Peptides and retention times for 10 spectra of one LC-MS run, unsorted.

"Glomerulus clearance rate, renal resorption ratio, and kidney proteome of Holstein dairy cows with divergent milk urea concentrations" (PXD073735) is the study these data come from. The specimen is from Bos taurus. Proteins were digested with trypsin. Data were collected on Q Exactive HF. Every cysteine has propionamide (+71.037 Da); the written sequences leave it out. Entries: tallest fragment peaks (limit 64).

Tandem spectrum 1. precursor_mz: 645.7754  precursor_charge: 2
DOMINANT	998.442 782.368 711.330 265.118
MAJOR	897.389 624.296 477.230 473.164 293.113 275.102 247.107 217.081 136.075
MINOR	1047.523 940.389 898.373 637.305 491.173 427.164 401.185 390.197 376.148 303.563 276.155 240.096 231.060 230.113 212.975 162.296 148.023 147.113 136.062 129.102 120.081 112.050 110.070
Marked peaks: {"immonium F": 120.081, "y1-18": 129.102, "immonium Y": 136.075, "y1": 147.113, "internal-TD": 217.081, "a2": 265.118, "b2-18": 275.102, "y2": 276.155, "b2": 293.113, "b3-18": 376.148, "y3": 390.197, "y4": 477.230, "b4-18": 491.173, "y5": 624.296, "y6": 711.330, "y7": 782.368, "y8": 897.389, "y9": 998.442}
Candidates, best first:
  EYTDASFSNQ[Deamidated]K, 0.95
Recorded at 30.4 min

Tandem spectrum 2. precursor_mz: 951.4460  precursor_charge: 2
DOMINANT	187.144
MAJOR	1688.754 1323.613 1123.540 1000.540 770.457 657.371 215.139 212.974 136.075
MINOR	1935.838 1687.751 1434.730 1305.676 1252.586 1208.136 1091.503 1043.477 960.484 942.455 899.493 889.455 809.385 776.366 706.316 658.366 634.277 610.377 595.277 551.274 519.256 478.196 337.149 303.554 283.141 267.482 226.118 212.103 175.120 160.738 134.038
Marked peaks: {"immonium Y": 136.075, "a2": 187.144, "b2": 215.139, "y4": 519.256, "y5": 634.277, "y7": 776.366, "y8": 889.455, "p-18^2+": 942.455, "y9": 960.484, "y10": 1123.540, "y11": 1252.586, "y12": 1323.613, "y16": 1687.751, "y16 isotope": 1688.754}
Candidates, best first:
  TISGGYAEYALAADHTVY, 0.99
Recorded at 62.8 min

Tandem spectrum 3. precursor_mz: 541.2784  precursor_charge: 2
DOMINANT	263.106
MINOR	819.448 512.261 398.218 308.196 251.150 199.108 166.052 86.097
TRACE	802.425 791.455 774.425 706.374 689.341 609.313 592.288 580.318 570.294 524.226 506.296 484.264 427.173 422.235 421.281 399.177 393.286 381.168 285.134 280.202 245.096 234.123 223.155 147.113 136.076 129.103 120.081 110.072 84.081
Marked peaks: {"immonium L/I": 86.097, "immonium H": 110.072, "immonium F": 120.081, "y1": 166.052, "y2-64": 199.108, "a2": 223.155, "y2-18": 245.096, "b2": 251.150, "y2": 263.106, "internal-HF": 285.134, "internal-PPL": 308.196, "b3": 398.218, "internal-HFN": 399.177, "a4": 484.264, "y5-64": 506.296, "b4": 512.261, "y5": 570.294, "b5-17": 592.288, "b5": 609.313, "b6-17": 689.341, "b6": 706.374, "a7": 791.455, "b7-17": 802.425, "b7": 819.448}
Candidates, best first:
  IHFNPPLPM[Oxidation], 0.99
Recorded at 54.3 min

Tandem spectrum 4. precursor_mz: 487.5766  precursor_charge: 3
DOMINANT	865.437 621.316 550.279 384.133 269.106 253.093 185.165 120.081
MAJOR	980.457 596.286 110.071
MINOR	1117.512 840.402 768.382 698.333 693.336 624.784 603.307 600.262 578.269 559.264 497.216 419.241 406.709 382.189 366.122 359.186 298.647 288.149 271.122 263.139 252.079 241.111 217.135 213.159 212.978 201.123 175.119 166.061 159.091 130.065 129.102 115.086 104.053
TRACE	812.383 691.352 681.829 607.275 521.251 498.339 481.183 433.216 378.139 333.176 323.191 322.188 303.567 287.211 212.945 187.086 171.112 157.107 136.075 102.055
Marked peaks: {"immonium M": 104.053, "immonium H": 110.071, "immonium F": 120.081, "a2": 185.165, "b2": 213.159, "internal-MH-28": 241.111, "internal-HD": 253.093, "y2": 263.139, "internal-MH": 269.106, "internal-MR": 288.149, "b5^2+": 298.647, "internal-AMR": 359.186, "internal-IMH": 382.189, "internal-MHD": 384.133, "y3": 419.241, "y7^2+": 433.216, "internal-MHDP": 481.183, "internal-IMHD": 497.216, "y4": 550.279, "y9^2+": 559.264, "b5-18": 578.269, "b5": 596.286, "internal-PFAMR": 603.307, "y5": 621.316, "y10^2+": 624.784, "b6": 693.336, "y6": 768.382, "b7": 840.402, "y7": 865.437, "y8": 980.457, "y9": 1117.512}
Candidates, best first:
  VIMHDPFAMRPF, 0.99
Recorded at 68.0 min

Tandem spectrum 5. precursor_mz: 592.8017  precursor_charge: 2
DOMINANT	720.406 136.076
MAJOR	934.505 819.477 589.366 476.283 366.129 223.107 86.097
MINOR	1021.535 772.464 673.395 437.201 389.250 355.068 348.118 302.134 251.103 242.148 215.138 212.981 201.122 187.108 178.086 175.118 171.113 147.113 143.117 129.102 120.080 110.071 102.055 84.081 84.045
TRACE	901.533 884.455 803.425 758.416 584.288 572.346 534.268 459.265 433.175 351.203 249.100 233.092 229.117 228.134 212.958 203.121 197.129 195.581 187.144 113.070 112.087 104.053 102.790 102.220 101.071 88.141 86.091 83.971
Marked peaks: {"immonium L/I": 86.097, "immonium M": 104.053, "immonium R-17": 112.087, "immonium Y": 136.076, "y1": 175.118, "internal-LT-28": 187.144, "internal-LT-18": 197.129, "internal-LS": 201.122, "internal-LT": 215.138, "a2": 223.107, "b2-18": 233.092, "b2": 251.103, "internal-SDV": 302.134, "b3-18": 348.118, "b3": 366.129, "y3": 389.250, "internal-SDVM": 433.175, "y4": 476.283, "y5-17": 572.346, "p-17^2+": 584.288, "y5": 589.366, "y6": 720.406, "y7": 819.477, "y8": 934.505, "y9": 1021.535}
Candidates, best first:
  YSDVMLSLTR, 0.99
Recorded at 56.9 min

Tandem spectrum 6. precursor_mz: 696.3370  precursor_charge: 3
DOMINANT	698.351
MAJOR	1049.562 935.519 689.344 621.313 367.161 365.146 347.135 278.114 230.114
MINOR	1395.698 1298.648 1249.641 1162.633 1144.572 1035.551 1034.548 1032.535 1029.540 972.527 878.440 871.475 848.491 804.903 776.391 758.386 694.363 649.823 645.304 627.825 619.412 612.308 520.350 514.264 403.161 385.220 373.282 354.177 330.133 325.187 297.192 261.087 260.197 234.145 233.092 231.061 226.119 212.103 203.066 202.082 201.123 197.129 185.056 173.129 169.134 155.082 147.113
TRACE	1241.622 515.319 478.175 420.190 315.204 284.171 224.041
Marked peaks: {"y1": 147.113, "internal-PG": 155.082, "internal-PV-28": 169.134, "internal-PV": 197.129, "internal-NS": 202.082, "b2-17": 261.087, "b2": 278.114, "y2": 284.171, "b3-18": 347.135, "b3": 365.146, "internal-PGPN[Deamidated]": 367.161, "y3": 385.220, "b4-18": 478.175, "y4": 514.264, "y11-18^2+": 612.308, "y11^2+": 621.313, "y5": 645.304, "y12^2+": 649.823, "y13-18^2+": 689.344, "y13^2+": 698.351, "y6": 758.386, "y7": 871.475, "y8": 972.527, "y9": 1029.540, "y10": 1144.572, "y11": 1241.622, "y12": 1298.648, "y13": 1395.698}
Candidates, best first:
  YNSMPVPGPN[Deamidated]GTILMETHK, 0.99
Recorded at 62.4 min

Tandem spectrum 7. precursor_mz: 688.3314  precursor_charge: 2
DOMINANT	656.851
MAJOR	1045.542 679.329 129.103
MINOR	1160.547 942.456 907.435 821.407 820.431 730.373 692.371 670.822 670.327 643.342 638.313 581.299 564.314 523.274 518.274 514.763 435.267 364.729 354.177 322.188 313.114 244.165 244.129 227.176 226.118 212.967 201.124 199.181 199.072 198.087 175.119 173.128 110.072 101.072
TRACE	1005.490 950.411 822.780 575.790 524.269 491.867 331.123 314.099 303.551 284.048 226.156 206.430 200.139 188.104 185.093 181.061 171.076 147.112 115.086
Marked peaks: {"a1": 101.072, "y1": 175.119, "a2": 188.104, "b2-18": 198.087, "b2-17": 199.072, "b3-18": 313.114, "b3-17": 314.099, "y2": 322.188, "b3": 331.123, "internal-PQQ": 354.177, "y3": 435.267, "y8-17^2+": 514.763, "y8^2+": 523.274, "y4": 564.314, "p-18^2+": 679.329, "y5": 692.371, "y6": 820.431, "y8": 1045.542}
Candidates, best first:
  QSDPQQQELFR, 0.99
Recorded at 36.8 min

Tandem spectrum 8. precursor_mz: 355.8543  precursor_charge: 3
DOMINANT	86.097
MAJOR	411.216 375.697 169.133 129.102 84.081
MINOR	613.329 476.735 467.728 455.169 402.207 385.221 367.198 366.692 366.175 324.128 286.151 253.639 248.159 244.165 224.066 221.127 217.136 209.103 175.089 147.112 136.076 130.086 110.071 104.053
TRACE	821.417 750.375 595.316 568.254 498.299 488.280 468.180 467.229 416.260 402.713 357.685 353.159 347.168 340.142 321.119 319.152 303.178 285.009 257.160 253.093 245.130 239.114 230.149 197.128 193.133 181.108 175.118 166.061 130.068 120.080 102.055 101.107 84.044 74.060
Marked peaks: {"y1^2+": 74.060, "immonium K-17": 84.081, "immonium L/I": 86.097, "immonium K": 101.107, "immonium M": 104.053, "immonium H": 110.071, "y1-18": 129.102, "y1-17": 130.086, "y1": 147.112, "internal-AH-28": 181.108, "internal-AH": 209.103, "a2": 217.136, "y2-18": 230.149, "internal-HT": 239.114, "b2": 245.130, "y2": 248.159, "internal-HD": 253.093, "internal-AHD": 324.128, "internal-MAH": 340.142, "internal-HDI": 366.175, "y6-18^2+": 366.692, "y6^2+": 375.697, "y3": 385.221, "y7-18^2+": 402.207, "y7^2+": 411.216, "internal-MAHD": 455.169, "y8-18^2+": 467.728, "y8^2+": 476.735, "y4": 498.299, "b5": 568.254, "y5-18": 595.316, "y5": 613.329, "y7": 821.417}
Candidates, best first:
  LMAHDIHTK, 0.99
Recorded at 25.8 min

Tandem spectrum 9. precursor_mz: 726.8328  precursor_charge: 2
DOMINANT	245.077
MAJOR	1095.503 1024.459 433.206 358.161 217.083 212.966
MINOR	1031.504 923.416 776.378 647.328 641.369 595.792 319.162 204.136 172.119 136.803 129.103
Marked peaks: {"y1-18": 129.103, "y2": 204.136, "a2": 217.083, "b2": 245.077, "y3": 319.162, "b3": 358.161, "y4": 433.206, "y11-18^2+": 595.792, "y6": 647.328, "y7": 776.378, "y8": 923.416, "y9": 1024.459, "y10-64": 1031.504, "y10": 1095.503}
Candidates, best first:
  DEIATM[Oxidation]ETINN[Deamidated]GK, 0.98
Recorded at 32.8 min

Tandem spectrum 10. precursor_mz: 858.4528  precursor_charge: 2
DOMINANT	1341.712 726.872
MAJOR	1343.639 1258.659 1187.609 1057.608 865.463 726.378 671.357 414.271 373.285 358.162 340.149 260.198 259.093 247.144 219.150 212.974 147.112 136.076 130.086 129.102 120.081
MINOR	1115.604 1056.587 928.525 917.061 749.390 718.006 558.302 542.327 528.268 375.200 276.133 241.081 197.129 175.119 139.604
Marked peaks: {"immonium F": 120.081, "y1-18": 129.102, "y1-17": 130.086, "y1": 147.112, "a2": 219.150, "internal-EE-18": 241.081, "b2": 247.144, "internal-EE": 259.093, "y2": 260.198, "internal-FQ": 276.133, "y3": 373.285, "b3": 375.200, "y9^2+": 558.302, "y11^2+": 671.357, "y12-18^2+": 726.378, "y12-17^2+": 726.872, "y7": 865.463, "y9": 1115.604, "y11": 1341.712, "b11": 1343.639}
Candidates, best first:
  VFQPEHISFEELLK, 0.99
Recorded at 78.7 min